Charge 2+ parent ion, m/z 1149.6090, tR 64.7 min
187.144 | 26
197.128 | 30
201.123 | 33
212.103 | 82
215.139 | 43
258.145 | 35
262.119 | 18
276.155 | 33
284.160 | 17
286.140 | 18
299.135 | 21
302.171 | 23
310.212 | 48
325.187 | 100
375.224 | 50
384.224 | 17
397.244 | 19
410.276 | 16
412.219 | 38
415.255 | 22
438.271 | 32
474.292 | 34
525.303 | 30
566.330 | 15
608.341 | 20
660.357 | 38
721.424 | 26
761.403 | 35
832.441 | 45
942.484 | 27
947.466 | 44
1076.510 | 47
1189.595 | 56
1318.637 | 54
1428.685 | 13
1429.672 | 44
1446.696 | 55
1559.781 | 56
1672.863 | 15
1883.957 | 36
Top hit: LTISPNLLQELEDATGEVVEK
Est. probability: 0.99
Chemical formula: C100H168N24O37
Theoretical neutral mass: 2297.2002 Da
Precursor error: +1.4 ppm
Matched intensity: 94%
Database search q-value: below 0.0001
Order taken from the database: L1-T2, I3-S4, P5-N6, G16-E17, E20-K21
Marked peaks: 187.14 [a2] | 197.13 [b2-18] | 201.12 [int(IS)] | 212.10 [int(PN)] | 215.14 [b2] | 258.15 [y2-18] | 276.16 [y2] | 284.16 [int(TIS-18)] | 286.14 [int(GEV)] | 299.14 [int(SPN)] | 302.17 [int(TIS)] | 310.21 [b3-18] | 325.19 [int(PNL)] | 375.22 [y3] | 397.24 [b4-18] | 412.22 [int(ISPN)] | 415.26 [b4] | 438.27 [int(PNLL)] | 474.29 [y4] | 566.33 [int(PNLLQ)] | 608.34 [b6-18] | 660.36 [y6] | 721.42 [b7-18] | 761.40 [y7] | 832.44 [y8] | 942.48 [y17(2+)] | 947.47 [y9] | 1076.51 [y10] | 1189.60 [y11] | 1318.64 [y12] | 1428.69 [y13-18] | 1429.67 [y13-17] | 1446.70 [y13] | 1559.78 [y14] | 1672.86 [y15] | 1883.96 [y17]

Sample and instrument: organism=Aliivibrio salmonicida LFI1238. Experimental condition: strain: LFI1238; medium: minimal medium with 1% beta-chitin as sole carbon source; time: mid-exponential phase. Digest: trypsin. Fragmentation was carried out by HCD, with Q Exactive as the instrument.